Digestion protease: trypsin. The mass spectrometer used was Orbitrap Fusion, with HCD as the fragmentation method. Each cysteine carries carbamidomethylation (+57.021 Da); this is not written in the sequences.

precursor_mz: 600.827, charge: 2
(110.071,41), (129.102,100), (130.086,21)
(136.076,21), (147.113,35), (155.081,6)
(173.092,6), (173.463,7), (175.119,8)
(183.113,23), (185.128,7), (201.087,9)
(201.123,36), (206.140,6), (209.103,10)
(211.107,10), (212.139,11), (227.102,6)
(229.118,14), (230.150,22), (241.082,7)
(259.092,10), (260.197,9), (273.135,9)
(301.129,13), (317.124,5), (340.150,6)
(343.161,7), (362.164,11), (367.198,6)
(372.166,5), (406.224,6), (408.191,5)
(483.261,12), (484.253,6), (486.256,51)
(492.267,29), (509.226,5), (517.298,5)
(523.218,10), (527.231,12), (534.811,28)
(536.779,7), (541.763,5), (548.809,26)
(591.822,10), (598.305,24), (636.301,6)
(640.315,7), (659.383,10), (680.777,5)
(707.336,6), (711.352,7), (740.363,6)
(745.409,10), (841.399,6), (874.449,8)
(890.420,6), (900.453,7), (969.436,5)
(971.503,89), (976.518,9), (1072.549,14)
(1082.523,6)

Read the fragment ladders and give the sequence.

Given a precursor m/z of 600.827 and a charge of 2+, the neutral mass equals 1199.639 Da.

Starting from water plus a proton (19.018), the y series reads from the C-terminus:
y1 147.113: +128.095 = K
y2 260.197: +113.084 = L/I
y4 517.298: +257.101 = possibly A + W, or C(+57.02) + P, or E + Q (order not shown)
y6 745.409: +228.111 = possibly D + L/I, or E + V, or M + P (order not shown)
y7 874.449: +129.040 = E
y8 971.503: +97.054 = P
y9 1072.549: +101.046 = T
Going from the last y ion to the whole peptide (MH+): 128.10 = K

These singly charged ions give only part of the sequence: KTPE<228.111><257.101>LK. L is written for L/I.

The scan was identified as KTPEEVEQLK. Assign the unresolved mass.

Gap 228.111 -> EV (228.111)
Gap 257.101 -> EQ (257.101)
Total: 1199.640 Da calculated, 1199.639 Da from the precursor.

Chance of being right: 99%
Peak assignments: [(129.10, "y1-H2O"), (130.09, "y1-NH3"), (147.11, "y1"), (212.14, "b2-H2O"), (230.15, "b2"), (260.20, "y2"), (486.26, "y8^2"), (517.30, "y4"), (536.78, "y9^2"), (591.82, "prec-H2O^2"), (745.41, "y6"), (874.45, "y7"), (971.50, "y8"), (1072.55, "y9")]